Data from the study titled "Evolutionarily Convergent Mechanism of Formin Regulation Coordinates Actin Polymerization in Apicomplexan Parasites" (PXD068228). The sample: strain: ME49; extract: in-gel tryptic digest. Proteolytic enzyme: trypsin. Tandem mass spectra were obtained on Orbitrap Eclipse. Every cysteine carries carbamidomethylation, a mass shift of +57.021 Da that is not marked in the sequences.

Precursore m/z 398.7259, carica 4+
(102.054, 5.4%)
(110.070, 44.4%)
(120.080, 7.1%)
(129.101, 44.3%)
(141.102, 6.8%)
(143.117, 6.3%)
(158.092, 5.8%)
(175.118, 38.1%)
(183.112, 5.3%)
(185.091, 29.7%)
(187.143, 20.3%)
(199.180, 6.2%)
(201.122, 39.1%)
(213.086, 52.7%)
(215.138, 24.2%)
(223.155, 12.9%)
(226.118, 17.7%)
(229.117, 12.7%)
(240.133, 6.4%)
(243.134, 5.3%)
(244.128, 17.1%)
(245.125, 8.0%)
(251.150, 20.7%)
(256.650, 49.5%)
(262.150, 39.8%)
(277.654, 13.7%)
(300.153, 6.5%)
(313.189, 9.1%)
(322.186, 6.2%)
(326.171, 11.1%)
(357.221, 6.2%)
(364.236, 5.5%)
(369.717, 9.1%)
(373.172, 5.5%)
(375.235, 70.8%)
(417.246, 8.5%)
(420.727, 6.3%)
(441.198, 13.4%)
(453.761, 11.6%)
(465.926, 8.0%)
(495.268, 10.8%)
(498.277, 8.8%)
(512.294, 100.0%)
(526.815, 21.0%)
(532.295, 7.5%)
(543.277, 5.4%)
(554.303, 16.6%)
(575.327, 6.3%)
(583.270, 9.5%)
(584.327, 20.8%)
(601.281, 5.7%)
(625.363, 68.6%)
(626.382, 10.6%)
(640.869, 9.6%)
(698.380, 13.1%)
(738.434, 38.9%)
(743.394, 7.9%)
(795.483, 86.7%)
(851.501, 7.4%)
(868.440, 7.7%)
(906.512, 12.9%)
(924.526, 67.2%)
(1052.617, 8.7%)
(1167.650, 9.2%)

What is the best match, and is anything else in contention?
{"VPDLDKEGLLHISR": 0.99}

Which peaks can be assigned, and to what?
102.05 is immonium E | 110.07 is immonium H | 158.09 is y1-NH3 | 175.12 is y1 | 183.11 is IS-H2O internal | 185.09 is PD-CO internal | 201.12 is IS internal | 213.09 is PD internal | 223.16 is LH-CO internal | 229.12 is DL internal | 244.13 is DK internal | 245.13 is y2-NH3 | 251.15 is LH internal | 256.65 is y4^2+ | 262.15 is y2 | 300.15 is EGL internal | 313.19 is y5^2+ | 326.17 is b6-NH3^2+ | 357.22 is y3-H2O | 364.24 is LLH internal | 373.17 is DKE internal | 375.24 is y3 | 441.20 is PDLD internal | 453.76 is y8-H2O^2+ | 465.93 is y12^3+ | 495.27 is y4-NH3 | 498.28 is y13^3+ | 512.29 is y4 | 526.82 is y9^2+ | 575.33 is y10-H2O^2+ | 584.33 is y10^2+ | 640.87 is y11^2+ | 698.38 is y12^2+ | 795.48 is y7 | 906.51 is y8-H2O | 924.53 is y8 | 1052.62 is y9 | 1167.65 is y10

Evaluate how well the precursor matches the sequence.
That is an error of +1.0 ppm, since the calculated m/z is 398.7255.

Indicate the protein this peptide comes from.
S1 RNA binding domain-containing protein (TGME49_211670, A0A125YJ44), residues 51 to 64.

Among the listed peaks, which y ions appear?
y1, y2, y3, y4, y5, y7, y8, y9, y10, y11, y12 and y13.